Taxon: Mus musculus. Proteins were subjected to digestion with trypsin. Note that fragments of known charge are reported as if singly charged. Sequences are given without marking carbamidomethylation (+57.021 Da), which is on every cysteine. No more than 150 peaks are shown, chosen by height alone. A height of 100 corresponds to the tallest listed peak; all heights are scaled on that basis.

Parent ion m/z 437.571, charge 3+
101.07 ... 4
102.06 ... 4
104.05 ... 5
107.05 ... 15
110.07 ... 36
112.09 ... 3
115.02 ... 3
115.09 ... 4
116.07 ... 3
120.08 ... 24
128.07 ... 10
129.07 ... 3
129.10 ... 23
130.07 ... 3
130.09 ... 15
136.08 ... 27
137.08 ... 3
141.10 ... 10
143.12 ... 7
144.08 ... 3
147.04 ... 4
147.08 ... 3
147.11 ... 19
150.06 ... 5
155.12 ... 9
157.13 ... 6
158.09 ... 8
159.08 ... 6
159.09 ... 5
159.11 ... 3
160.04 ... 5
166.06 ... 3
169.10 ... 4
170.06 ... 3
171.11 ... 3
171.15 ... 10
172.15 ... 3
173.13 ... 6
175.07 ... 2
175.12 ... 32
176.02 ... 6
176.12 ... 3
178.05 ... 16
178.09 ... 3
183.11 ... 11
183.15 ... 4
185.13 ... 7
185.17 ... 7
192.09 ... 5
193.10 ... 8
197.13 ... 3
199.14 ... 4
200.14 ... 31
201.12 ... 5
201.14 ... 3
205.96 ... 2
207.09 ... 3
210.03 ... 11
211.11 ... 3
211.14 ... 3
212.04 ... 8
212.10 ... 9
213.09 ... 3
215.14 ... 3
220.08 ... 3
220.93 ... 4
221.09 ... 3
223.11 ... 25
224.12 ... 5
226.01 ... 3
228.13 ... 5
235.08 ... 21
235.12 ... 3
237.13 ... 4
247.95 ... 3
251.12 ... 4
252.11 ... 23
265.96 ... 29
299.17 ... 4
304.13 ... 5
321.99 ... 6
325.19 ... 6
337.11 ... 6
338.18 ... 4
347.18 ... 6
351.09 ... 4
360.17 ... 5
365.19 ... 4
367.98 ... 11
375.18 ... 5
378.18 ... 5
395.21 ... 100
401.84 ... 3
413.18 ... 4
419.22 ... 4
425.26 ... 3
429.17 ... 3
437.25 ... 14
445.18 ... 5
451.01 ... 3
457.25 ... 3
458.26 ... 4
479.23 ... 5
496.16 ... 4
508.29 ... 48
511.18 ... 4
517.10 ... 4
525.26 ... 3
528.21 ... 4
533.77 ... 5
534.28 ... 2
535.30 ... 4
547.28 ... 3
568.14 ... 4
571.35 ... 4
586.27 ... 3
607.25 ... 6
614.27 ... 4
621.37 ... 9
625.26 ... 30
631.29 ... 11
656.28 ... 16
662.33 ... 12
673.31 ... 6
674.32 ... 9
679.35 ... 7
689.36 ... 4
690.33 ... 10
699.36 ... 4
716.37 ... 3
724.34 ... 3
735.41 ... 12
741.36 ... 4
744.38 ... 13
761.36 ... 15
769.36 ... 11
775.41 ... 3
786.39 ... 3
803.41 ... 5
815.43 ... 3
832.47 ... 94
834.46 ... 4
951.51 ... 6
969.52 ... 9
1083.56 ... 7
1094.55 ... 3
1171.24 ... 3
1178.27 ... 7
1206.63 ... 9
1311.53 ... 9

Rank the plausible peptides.
NLNHPNIIGYR
Confidence: 99%

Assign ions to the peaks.
110.07 (Imm-H) | 112.09 (Imm-R-NH3) | 136.08 (Imm-Y) | 137.08 (Imm-Y M+1) | 158.09 (y(1)-NH3) | 175.12 (y(1)) | 176.12 (y(1) M+1) | 200.14 (a(2)) | 201.14 (a(2) M+1) | 211.11 (b(2)-NH3) | 228.13 (b(2)) | 325.19 (internal-PNI) | 338.18 (y(2)) | 365.19 (internal-LNH) | 378.18 (y(3)-NH3) | 395.21 (y(3)) | 479.23 (b(4)) | 508.29 (y(4)) | 533.77 (y(9)-NH3++) | 621.37 (y(5)) | 673.31 (b(6)-NH3) | 690.33 (b(6)) | 735.41 (y(6)) | 786.39 (b(7)-NH3) | 803.41 (b(7)) | 815.43 (y(7)-NH3) | 832.47 (y(7)) | 969.52 (y(8)) | 1083.56 (y(9))